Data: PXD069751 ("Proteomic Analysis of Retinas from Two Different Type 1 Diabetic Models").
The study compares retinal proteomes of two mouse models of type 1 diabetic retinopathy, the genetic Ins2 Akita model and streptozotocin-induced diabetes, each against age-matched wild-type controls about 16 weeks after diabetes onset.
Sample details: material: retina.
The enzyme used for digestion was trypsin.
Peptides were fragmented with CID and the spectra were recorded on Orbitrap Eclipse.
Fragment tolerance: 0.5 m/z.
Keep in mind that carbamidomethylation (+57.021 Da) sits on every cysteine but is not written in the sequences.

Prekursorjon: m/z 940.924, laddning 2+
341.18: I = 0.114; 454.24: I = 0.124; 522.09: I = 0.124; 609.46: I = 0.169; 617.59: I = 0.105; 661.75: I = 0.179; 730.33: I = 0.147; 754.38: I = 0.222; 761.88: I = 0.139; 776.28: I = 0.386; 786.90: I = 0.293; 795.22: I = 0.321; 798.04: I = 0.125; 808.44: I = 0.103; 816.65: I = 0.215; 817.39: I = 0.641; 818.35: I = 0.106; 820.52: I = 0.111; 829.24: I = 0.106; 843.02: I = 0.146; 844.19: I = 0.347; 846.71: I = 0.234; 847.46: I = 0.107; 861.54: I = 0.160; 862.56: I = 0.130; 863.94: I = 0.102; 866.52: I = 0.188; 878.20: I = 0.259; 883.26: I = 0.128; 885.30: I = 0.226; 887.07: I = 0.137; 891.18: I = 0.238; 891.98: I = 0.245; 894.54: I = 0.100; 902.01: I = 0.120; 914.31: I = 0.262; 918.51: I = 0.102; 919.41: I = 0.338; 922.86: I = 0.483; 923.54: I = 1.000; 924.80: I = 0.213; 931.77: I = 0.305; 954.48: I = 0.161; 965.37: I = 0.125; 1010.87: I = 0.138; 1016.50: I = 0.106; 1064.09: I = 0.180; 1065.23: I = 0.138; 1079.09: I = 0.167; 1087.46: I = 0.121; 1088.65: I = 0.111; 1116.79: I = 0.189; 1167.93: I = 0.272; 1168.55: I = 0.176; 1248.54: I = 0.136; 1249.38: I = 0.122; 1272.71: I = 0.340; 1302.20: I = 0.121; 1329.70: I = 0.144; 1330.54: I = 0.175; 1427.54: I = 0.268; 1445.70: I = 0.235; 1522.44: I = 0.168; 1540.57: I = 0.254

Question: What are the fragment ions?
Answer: 341.18 [y3 +ANH] | 454.24 [y4 +I] | 730.33 [y6 +LY] | 817.39 [y7 +S] | 1016.50 [y9 +AQ] | 1087.46 [y10 +A] | 1272.71 [y13 +GGA] | 795.22 [y17 2+] | 1427.54 [b15] | 1540.57 [b16 +I] | 776.28 [b9-H2O] | 931.77 [precursor-H2O 2+] | 818.35 [y7 13C]

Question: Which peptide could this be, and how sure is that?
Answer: YEGSGDGGAAAQSLYIANH
Assignment confidence: 0.99